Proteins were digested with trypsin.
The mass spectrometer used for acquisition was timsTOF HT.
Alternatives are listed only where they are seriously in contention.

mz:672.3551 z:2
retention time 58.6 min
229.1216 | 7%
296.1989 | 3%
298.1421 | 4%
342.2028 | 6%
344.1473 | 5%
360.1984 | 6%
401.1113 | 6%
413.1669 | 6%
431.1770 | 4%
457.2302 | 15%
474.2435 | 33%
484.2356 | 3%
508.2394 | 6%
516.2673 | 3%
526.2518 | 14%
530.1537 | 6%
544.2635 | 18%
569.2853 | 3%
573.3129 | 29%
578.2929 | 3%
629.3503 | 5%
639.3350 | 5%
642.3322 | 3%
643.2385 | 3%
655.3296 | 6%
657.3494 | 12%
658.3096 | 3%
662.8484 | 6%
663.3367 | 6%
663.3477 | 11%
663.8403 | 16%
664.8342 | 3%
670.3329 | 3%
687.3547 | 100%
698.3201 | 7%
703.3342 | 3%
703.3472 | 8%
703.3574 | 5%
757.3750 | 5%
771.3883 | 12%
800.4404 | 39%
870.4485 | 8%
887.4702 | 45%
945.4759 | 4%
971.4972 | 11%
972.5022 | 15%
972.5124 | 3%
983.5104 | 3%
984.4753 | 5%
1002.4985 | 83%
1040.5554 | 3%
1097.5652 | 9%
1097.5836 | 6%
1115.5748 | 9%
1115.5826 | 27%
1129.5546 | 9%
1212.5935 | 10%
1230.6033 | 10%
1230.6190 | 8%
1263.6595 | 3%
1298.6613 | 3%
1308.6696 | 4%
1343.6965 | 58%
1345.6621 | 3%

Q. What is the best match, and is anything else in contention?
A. LDIDSLNVNNAR
How sure: very strong, 99%

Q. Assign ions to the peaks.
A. [(229.1216, "b2"), (342.2028, "b3"), (344.1473, "int. DID"), (360.1984, "y3"), (431.1770, "int. DIDS"), (457.2302, "b4"), (474.2435, "y4"), (516.2673, "a5"), (526.2518, "b5-H2O"), (544.2635, "b5"), (573.3129, "y5"), (629.3503, "a6"), (639.3350, "b6-H2O"), (657.3494, "b6"), (663.3477, "parent-H2O^2"), (663.8403, "parent-NH3^2"), (670.3329, "y6-NH3"), (687.3547, "y6"), (771.3883, "b7"), (800.4404, "y7"), (870.4485, "b8"), (887.4702, "y8"), (984.4753, "y9-H2O"), (1002.4985, "y9"), (1097.5652, "y10-H2O"), (1115.5826, "y10"), (1212.5935, "y11-H2O"), (1230.6033, "y11"), (1343.6965, "parent")]

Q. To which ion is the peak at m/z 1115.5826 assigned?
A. What appears at m/z 1115.5826 is y10, namely the last 10 residues (IDSLNVNNAR), charge 1+.

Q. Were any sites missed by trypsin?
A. No.

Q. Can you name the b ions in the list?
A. b2, b3, b4, b5, b6, b7 and b8.

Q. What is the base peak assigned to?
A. The peak at m/z 687.3547 is the ion y6, which here means the last 6 residues (NVNNAR), charge 1+.